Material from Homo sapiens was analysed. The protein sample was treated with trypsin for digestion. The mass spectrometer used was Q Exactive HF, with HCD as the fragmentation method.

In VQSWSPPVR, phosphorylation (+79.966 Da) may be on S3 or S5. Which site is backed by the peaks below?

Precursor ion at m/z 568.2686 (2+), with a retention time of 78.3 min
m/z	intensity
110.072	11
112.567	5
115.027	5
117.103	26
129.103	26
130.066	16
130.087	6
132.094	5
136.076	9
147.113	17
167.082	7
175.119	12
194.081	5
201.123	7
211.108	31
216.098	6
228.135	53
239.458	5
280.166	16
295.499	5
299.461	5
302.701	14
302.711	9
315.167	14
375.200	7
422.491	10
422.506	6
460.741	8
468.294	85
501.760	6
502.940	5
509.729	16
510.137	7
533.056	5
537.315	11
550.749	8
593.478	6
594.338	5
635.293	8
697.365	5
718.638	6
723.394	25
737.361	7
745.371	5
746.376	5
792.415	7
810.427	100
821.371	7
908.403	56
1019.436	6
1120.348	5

The modified site is S5, giving VQSWS[Phospho]PPVR. Looking at b3 at 315.167, y5 at 635.293 and y6 at 821.371, the match is with S5, not with S3.

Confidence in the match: high
Peak assignments: 175.119 y1, 468.294 y4, 635.293 y5, 821.371 y6, 908.403 y7, 228.135 b2, 315.167 b3, 537.315 y5-H3PO4, 723.394 y6-H3PO4, 810.427 y7-H3PO4, 1019.436 y8-NH3, 509.729 y8-H2O²⁺, 211.108 b2-NH3, 216.098 internal QS